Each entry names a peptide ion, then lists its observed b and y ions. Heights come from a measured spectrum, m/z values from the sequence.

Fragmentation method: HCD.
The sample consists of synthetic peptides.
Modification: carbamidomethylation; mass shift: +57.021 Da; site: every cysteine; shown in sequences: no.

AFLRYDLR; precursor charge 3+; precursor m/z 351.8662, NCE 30
175.119, 16 y1
219.113, 2 b2
288.203, 100 y2
361.701, 4 y5(2+)
403.230, 2 y3
418.243, 46 y6(2+)
491.777, 27 y7(2+)
566.293, 7 y4

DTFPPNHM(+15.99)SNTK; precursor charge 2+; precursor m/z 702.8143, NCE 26
147.113, 2 y1
217.082, 7 b2
248.160, 1 y2
364.150, 2 b3
449.235, 2 y4
461.203, 3 b4
472.716, 3 y8(2+)
521.243, 100 y9(2+)
594.777, 14 y10(2+)
596.271, 1 y5
645.301, 2 y11(2+)
733.330, 2 y6
944.425, 12 y8
1041.478, 25 y9
1188.547, 1 y10

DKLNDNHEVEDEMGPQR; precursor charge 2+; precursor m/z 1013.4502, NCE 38
175.119, 36 y1
244.129, 16 b2
357.213, 12 b3
400.230, 13 y3
457.252, 42 y4
586.283, 13 b5
588.292, 59 y5
663.791, 12 y11(2+)
717.335, 100 y6
832.362, 41 y7
837.385, 8 b7
961.404, 61 y8
1060.473, 82 y9
1189.515, 53 y10
1309.566, 12 b11
1326.574, 33 y11
1440.617, 16 y12

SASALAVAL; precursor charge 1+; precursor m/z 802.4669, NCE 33
132.102, 2 y1
159.076, 30 b2
203.139, 21 y2
246.108, 28 b3
302.207, 5 y3
317.146, 75 b4
373.245, 4 y4
430.230, 77 b5
501.267, 100 b6
600.335, 19 b7
671.372, 4 b8